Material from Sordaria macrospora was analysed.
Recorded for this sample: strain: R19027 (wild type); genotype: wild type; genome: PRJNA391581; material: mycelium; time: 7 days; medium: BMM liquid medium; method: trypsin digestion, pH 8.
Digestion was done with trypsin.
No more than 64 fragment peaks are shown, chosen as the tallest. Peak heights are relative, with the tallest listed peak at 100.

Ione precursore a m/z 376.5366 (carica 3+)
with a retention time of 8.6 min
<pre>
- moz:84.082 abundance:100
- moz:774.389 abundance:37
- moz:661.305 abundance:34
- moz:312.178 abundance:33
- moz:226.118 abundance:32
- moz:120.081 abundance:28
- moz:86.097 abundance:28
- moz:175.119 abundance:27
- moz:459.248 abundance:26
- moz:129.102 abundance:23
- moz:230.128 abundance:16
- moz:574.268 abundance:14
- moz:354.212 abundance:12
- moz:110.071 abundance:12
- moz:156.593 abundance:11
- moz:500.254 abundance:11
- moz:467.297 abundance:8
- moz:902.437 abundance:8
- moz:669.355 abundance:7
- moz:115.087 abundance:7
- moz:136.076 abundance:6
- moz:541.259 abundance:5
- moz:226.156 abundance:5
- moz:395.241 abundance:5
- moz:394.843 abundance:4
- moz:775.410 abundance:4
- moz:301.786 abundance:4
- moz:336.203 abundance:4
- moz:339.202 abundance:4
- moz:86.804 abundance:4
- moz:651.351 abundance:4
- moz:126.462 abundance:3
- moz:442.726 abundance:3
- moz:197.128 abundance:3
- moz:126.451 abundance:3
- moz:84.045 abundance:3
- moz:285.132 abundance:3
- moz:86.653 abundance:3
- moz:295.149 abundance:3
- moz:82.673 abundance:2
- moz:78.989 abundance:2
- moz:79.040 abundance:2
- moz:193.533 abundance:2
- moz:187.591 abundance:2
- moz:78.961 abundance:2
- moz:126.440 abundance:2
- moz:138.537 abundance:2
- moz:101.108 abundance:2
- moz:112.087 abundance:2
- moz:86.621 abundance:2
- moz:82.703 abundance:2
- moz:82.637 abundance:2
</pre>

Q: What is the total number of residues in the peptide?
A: It contains 9 residues.

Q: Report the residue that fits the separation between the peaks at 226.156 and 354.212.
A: The match is glutamine (Q): gap 128.056, residue mass 128.059.

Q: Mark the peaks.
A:
- imm(Q-NH3), 84.045
- imm(K-NH3), 84.082
- imm(L/I), 86.097
- a1, 101.108
- imm(H), 110.071
- imm(R-NH3), 112.087
- imm(F), 120.081
- y2++, 156.593
- y1, 175.119
- internal PQ, 226.118
- b2, 226.156
- y3++, 230.128
- y2-NH3, 295.149
- y2, 312.178
- b3-H2O, 336.203
- internal PQL, 339.202
- b3, 354.212
- y7-H2O++, 442.726
- y3, 459.248
- b4, 467.297
- y8++, 500.254
- internal PQLSD, 541.259
- y4, 574.268
- b6-H2O, 651.351
- y5, 661.305
- b6, 669.355
- y6, 774.389
- y7, 902.437

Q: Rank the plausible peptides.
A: KPQLSDFHR, probability 99%

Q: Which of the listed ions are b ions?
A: b2, b3, b4 and b6.

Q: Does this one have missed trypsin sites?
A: Zero missed sites.

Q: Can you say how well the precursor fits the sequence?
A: Using the theoretical m/z of 376.5367, one obtains an error of -0.3 ppm.

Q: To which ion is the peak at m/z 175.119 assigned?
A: Peak at m/z 175.119, assigned y1: the last residue (R), charge 1+.